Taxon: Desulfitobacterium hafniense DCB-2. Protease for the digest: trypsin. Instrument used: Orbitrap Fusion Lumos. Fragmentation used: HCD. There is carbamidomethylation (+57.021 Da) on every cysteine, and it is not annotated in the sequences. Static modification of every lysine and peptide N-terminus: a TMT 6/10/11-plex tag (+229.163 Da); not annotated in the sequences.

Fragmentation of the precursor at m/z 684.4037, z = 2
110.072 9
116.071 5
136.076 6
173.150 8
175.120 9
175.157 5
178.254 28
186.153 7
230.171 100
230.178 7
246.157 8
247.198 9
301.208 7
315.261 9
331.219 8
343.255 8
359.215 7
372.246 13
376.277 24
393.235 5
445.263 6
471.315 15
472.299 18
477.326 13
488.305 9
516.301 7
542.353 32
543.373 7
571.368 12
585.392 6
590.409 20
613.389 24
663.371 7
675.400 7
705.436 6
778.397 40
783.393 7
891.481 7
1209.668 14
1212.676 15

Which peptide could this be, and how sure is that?
TNAFDITK (firm, 99%)

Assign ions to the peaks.
376.277 (y1), 477.326 (y2), 590.409 (y3), 705.436 (y4), 331.219 (b1), 445.263 (b2), 516.301 (b3), 663.371 (b4), 778.397 (b5), 891.481 (b6), 488.305 (a3), 675.400 (prec-H2O(2+)), 230.171 (cleaved tag)

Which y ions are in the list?
y1, y2, y3 and y4.

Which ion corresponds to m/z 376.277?
m/z 376.277 is due to y1, that is, the last residue (K), charge 1+.

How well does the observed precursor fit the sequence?
+4.8 ppm, based on a calculated m/z of 684.4004.

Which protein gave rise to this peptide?
Nudix hydrolase domain-containing protein (Dhaf_3823, B8FRS9), residues 88 to 95.